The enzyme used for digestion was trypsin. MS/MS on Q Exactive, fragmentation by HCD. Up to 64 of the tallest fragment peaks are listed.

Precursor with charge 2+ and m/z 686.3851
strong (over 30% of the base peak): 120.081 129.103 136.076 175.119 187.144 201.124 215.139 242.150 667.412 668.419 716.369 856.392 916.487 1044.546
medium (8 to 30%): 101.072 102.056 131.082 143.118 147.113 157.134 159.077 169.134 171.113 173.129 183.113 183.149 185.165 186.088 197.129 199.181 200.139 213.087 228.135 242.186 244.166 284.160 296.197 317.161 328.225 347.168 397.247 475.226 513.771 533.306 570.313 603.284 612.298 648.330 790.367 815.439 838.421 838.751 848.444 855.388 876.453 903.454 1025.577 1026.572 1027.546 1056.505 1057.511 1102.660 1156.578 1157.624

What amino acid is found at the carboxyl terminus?
Arginine, i.e. R.

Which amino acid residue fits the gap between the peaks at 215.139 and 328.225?
For a gap of 113.086, the match is leucine or isoleucine (L/I), with residue mass 113.084.

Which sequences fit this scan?
TLLQTVLQQGDR
Confidence in the match: 0.99
Competing matches: -

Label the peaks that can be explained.
175.119 y1 | 347.168 y3 | 475.226 y4 | 603.284 y5 | 716.369 y6 | 815.439 y7 | 916.487 y8 | 1044.546 y9 | 1157.624 y10 | 215.139 b2 | 328.225 b3 | 513.771 y9-18^2 | 570.313 y10-18^2 | 197.129 b2-18 | 187.144 a2 | 101.072 Imm-Q